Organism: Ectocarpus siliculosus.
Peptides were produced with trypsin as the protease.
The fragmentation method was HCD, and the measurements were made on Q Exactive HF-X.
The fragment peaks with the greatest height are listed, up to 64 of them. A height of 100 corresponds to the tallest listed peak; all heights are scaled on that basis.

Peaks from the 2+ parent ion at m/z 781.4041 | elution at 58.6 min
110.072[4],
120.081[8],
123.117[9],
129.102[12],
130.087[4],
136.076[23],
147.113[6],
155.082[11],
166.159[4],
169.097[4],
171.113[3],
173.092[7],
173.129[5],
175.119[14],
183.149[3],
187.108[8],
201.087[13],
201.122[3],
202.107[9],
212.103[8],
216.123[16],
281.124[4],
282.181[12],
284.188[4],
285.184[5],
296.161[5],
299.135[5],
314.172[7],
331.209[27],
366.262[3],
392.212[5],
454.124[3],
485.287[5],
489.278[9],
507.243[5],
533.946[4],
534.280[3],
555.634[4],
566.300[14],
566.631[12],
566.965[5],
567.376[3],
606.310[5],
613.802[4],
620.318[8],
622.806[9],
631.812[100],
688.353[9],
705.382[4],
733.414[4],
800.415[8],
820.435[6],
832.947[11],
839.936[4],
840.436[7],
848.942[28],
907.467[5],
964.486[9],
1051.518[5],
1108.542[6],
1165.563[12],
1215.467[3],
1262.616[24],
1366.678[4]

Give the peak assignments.
m/z 175.12: y1
m/z 331.21: y3
m/z 489.28: y5
m/z 620.32: y6
m/z 820.44: y8
m/z 907.47: y9
m/z 964.49: y10
m/z 1051.52: y11
m/z 1108.54: y12
m/z 1165.56: y13
m/z 1262.62: y14
m/z 631.81: y14(2+)
m/z 688.35: y15(2+)
m/z 187.11: b2
m/z 622.81: y14-H2O(2+)
m/z 169.10: b2-H2O
m/z 282.18: b3-H2O
m/z 155.08: int. PG
m/z 173.13: int. SL-CO
m/z 201.12: int. SL
m/z 212.10: int. PGG
m/z 299.14: int. PGGS

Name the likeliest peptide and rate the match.
VSLPGGSGSSLMGTGVR (0.99)
Likely co-fragmented peptide: EALMTTVHAM[Oxidation]TATQMVVDGTSK/3 at m/z 780.04, with y1 147.11, b2 201.09, b3 314.17, y4 392.21, y5 507.24, y6 606.31, y7 705.38